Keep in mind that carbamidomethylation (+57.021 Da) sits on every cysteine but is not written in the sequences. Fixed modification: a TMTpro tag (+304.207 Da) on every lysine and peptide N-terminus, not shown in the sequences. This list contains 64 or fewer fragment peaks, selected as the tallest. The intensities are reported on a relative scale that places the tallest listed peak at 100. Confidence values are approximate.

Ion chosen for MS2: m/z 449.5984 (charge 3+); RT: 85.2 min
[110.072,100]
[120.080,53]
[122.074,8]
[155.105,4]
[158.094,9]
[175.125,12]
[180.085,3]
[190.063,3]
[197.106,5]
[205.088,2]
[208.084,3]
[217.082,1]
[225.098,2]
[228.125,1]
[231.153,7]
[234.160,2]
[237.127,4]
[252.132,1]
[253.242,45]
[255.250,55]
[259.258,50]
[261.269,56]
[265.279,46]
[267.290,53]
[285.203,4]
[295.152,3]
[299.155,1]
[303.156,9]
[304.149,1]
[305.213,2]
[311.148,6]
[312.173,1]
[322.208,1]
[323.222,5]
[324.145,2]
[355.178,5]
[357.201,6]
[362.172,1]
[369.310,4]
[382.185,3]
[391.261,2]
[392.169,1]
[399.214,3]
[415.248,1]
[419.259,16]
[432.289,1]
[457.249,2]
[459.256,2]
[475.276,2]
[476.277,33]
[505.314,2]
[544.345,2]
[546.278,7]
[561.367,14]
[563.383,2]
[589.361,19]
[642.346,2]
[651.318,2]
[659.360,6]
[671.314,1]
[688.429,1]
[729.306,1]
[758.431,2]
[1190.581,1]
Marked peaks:
- y2, 312.17
- y3, 399.21
- y4, 546.28
- y5, 659.36
- y6, 758.43
- b1, 419.26
- b2, 476.28
- b3, 589.36
- b4, 688.43
- y1-NH3, 158.09
- y2-NH3, 295.15
- y3-NH3, 382.19
- b2-NH3, 459.26
- a1, 391.26
- a3, 561.37
- imm H, 110.07
- imm F, 120.08
- tag ion, 305.21
ID: NGLVLFSHR (prob. 0.99)
Formula: C55[13C]7H100N16[15N]2O15
Monoisotopic mass: 1345.7791 Da
Bonds covered: 7 of 8
Measured neutral mass: 1345.773 Da
Peptide ends: one end was not made by the enzyme

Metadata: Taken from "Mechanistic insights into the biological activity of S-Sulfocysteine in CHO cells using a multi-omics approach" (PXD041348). Biological source: Cricetulus griseus. Recorded for this sample: run type: fraction series; strain: CHO-K1 GS; material: cells; extract: tryptic peptides, high pH reversed-phase fraction; fraction: fraction 4. Proteins were proteolysed with trypsin. Acquired on timsTOF Pro.